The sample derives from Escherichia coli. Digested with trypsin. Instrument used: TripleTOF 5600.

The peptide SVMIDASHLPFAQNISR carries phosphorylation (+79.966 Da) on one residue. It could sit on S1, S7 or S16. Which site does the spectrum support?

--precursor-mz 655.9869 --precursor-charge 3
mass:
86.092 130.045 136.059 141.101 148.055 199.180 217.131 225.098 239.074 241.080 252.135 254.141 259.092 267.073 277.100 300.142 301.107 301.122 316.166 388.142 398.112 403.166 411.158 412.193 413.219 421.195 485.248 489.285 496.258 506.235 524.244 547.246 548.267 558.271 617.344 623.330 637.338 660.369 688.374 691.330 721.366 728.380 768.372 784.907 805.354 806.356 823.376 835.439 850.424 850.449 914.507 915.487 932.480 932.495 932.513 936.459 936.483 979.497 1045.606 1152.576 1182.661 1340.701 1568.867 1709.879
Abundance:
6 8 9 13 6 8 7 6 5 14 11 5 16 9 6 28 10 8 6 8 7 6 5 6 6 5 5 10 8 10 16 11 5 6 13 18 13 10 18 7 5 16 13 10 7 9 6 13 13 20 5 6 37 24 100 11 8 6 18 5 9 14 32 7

The fragment evidence, y13^2 at 728.380, y15^2 at 850.424 and y12 at 1340.701, agrees with S1 but not with S7. A modification at S1 accounts for y6 at 688.374, y13^2 at 728.380 and y8 at 932.495, whereas one at S16 does not. S1 bears the modification, and the peptide is S[Phospho]VMIDASHLPFAQNISR.

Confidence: high, 99%
Annotated peaks: 489.285 -> y4; 617.344 -> y5; 688.374 -> y6; 835.439 -> y7; 932.495 -> y8; 1182.661 -> y10; 1340.701 -> y12; 728.380 -> y13^2; 784.907 -> y14^2; 850.424 -> y15^2; 267.073 -> b2; 398.112 -> b3; 300.142 -> b3-H3PO4; 413.219 -> b4-H3PO4; 823.376 -> b8-H3PO4; 412.193 -> b8-H3PO4^2; 936.459 -> b9-H3PO4; 623.330 -> prec-H3PO4^3; 316.166 -> PFA internal; 411.158 -> DASH internal